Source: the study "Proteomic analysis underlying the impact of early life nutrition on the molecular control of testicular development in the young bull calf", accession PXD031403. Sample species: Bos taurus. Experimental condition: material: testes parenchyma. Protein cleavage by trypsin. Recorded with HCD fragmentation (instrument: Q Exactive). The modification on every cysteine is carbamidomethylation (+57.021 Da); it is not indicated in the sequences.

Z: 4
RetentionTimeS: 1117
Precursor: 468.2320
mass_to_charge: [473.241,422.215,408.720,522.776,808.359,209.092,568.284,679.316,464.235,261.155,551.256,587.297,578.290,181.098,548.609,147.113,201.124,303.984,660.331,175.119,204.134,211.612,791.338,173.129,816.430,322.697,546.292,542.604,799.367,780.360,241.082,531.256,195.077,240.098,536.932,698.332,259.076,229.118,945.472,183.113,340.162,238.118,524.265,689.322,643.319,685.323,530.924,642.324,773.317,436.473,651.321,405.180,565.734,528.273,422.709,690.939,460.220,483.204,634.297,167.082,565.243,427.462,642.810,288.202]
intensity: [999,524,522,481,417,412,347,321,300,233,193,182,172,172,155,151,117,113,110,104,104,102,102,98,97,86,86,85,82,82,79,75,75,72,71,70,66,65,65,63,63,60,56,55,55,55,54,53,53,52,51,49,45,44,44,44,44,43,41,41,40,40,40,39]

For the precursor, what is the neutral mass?
Using (m/z − 1.00728) × 4, the mass is 1868.899 Da.

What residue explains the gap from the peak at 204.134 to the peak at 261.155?
Gap: 57.021 | Match: glycine (G) | Residue mass: 57.021

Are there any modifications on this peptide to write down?
The answer is no.

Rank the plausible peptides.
{"EPGREQEVEGDRQVGGK": 0.99}

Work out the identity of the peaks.
ion	m/z
y9++	473.241
b4-H2O	422.215
y8++	408.720
y10++	522.776
b7-H2O	808.359
b2-H2O	209.092
internal PGREQ	568.284
b6-H2O	679.316
y9-H2O++	464.235
y3	261.155
b5-H2O	551.256
y11++	587.297
y11-H2O++	578.290
y15+++	548.609
y1	147.113
internal EV-CO	201.124
y2	204.134
b4-H2O++	211.612
y8	816.430
y6++	322.697
internal EV	229.118
y9	945.472
b6-H2O++	340.162
y12-H2O++	642.324
y12++	651.321
y12-NH3++	642.810